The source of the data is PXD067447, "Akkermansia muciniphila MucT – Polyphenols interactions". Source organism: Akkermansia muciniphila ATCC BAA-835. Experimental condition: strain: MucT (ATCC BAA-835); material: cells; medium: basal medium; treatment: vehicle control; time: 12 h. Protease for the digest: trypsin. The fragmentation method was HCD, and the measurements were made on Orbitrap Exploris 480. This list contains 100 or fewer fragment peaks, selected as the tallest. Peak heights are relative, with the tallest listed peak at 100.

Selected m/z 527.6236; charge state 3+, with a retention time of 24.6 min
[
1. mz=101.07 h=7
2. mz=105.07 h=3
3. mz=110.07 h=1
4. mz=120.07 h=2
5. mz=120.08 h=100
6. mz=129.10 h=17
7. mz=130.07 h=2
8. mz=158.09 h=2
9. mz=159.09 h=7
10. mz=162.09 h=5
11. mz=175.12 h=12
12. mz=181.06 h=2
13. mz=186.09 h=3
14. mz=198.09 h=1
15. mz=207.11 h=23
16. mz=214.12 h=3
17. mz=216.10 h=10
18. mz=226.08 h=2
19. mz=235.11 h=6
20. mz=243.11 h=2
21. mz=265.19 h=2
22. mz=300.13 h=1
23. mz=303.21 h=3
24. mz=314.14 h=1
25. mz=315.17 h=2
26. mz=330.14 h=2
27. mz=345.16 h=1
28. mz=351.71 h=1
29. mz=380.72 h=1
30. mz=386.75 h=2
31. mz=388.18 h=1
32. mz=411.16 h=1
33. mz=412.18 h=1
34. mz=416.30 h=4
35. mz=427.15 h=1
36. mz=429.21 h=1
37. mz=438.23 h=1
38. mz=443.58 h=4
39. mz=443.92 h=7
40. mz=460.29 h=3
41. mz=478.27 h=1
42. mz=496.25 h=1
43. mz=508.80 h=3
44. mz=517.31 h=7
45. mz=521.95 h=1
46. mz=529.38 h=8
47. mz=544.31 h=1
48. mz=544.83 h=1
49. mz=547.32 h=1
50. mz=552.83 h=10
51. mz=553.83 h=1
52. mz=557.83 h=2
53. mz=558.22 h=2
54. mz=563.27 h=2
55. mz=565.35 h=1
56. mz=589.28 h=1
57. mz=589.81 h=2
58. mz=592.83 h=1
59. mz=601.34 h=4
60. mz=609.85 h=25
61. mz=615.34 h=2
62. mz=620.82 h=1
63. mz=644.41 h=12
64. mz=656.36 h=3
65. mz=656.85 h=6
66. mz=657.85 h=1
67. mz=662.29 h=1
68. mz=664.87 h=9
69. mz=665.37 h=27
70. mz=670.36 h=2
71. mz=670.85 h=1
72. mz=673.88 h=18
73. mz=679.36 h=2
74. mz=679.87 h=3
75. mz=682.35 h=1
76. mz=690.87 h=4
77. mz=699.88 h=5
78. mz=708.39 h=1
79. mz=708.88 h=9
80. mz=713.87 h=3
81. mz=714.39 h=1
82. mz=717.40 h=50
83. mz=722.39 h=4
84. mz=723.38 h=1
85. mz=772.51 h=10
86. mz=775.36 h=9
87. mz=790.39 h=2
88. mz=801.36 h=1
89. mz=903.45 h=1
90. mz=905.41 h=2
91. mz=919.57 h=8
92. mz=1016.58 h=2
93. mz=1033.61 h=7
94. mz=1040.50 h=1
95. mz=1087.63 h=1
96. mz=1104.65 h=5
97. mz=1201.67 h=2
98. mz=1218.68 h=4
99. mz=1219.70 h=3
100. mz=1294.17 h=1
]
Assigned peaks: 175.12: y1 +R, 303.21: y2 +K, 416.30: y3 +L, 529.38: y4 +L, 265.19: y4++, 644.41: y5 +D, 772.51: y6 +K, 386.75: y6++, 919.57: y7 +F, 460.29: y7++, 1033.61: y8 +N, 517.31: y8++, 1104.65: y9 +A, 552.83: y9++, 609.85: y10++ +N, 673.88: y11++ +Q, 717.40: y12++ +S, 235.11: b2 +FS, 662.29: b6, 158.09: y1-NH3, 1016.58: y8-NH3, 508.80: y8-NH3++, 1087.63: y9-NH3, 544.31: y9-NH3++, 1201.67: y10-NH3, 601.34: y10-NH3++, 664.87: y11-H2O++, 665.37: y11-NH3++, 708.39: y12-H2O++, 708.88: y12-NH3++, 345.16: b3-H2O, 207.11: a2, 521.95: precursor-NH3+++, 186.09: int. NA, 198.09: int. SQ-H2O, 216.10: int. SQ, 243.11: int. QN, 300.13: int. NAN, 314.14: int. QNA, 330.14: int. SQN, 101.07: Q immonium, 120.08: F immonium
Candidate peptides: {"FSQNANFKDLLKR": "99%"}
Modifications: none
Chemical formula: C71H113N21O20
Precursor error: +1.2 ppm
Cleavages seen: 12 of 12
Measured neutral mass: 1579.849 Da